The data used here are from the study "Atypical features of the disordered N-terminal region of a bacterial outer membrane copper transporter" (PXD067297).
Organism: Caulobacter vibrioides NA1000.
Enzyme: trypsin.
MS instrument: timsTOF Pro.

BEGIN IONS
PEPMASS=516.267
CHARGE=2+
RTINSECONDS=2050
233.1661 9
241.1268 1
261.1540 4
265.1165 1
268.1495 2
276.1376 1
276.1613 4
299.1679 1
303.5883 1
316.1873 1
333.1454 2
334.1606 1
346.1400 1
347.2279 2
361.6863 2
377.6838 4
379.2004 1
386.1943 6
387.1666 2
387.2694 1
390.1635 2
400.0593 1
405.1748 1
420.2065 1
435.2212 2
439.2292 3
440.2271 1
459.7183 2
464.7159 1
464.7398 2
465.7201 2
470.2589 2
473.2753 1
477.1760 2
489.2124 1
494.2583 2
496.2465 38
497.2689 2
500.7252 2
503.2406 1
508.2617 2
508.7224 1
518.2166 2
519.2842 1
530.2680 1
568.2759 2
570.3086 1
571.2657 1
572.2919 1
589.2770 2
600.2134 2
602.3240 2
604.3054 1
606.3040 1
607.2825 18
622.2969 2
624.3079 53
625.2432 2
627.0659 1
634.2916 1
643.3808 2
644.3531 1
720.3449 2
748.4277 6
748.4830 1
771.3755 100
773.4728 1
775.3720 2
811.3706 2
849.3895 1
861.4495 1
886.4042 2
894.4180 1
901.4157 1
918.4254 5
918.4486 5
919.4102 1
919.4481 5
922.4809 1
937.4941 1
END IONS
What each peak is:
y(2)	276.16
y(3)	439.23
y(4)	496.25
y(5)	624.31
y(6)	771.38
y(6) 2+	386.19
y(7)	918.45
y(7) 2+	459.72
y(5)-H2O	606.30
y(5)-NH3	607.28
y(6)-NH3 2+	377.68
y(7)-NH3	901.42
a(2)	233.17
YT internal	265.12
y(7) 13C	919.45
First choice: LFFQGYTR
Reliability: 0.99
Could also be: -
Chemical formula: C50H70N12O12
Monoisotopic mass: 1030.5236 Da
Share of listed intensity explained: 70%
Backbone bonds with an ion: 6 of 7
Source protein: UDP-galactopyranose mutase (CCNA_00465, A0A0H3C4Q9)
Organism: Caulobacter vibrioides